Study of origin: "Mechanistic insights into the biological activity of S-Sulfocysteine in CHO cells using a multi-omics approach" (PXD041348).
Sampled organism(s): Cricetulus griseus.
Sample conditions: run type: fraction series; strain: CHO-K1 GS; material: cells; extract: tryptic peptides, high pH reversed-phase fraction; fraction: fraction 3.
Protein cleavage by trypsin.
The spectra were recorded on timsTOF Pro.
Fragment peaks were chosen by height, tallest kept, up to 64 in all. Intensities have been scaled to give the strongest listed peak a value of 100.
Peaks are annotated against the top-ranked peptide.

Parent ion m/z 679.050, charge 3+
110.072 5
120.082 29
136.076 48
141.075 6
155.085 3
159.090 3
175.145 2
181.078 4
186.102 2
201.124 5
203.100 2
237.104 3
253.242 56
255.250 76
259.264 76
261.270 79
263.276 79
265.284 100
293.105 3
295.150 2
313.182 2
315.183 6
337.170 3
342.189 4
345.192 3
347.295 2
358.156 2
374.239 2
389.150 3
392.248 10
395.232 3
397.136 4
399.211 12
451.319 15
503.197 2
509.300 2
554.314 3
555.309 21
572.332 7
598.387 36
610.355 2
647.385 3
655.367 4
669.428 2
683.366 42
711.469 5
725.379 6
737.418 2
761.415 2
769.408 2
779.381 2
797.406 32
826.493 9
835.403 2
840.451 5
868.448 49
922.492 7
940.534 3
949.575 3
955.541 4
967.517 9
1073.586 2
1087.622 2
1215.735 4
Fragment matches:
mz,ion
451.319,y(1) +K[TMTpro]
598.387,y(2) +F
711.469,y(3) +I
826.493,y(4) +D
955.541,y(5) +E
392.248,b(1) +[TMTpro]-S
555.309,b(2) +Y
683.366,b(3) +Q
797.406,b(4) +N
868.448,b(5) +A
967.517,b(6) +V
655.367,a(3)
840.451,a(5)
120.082,immonium F
136.076,immonium Y
Likeliest peptide: [TMTpro]-SYQNAVLEDIFK[TMTpro]
Probability correct: 99%
Mods: a TMTpro tag on the N-terminus and a TMTpro tag on K12 | Molecular formula: C81[13C]14H149N17[15N]4O27 | Theoretical neutral mass: 2034.1283 Da | Matched intensity: 34% | Backbone bonds with an ion: 11 of 11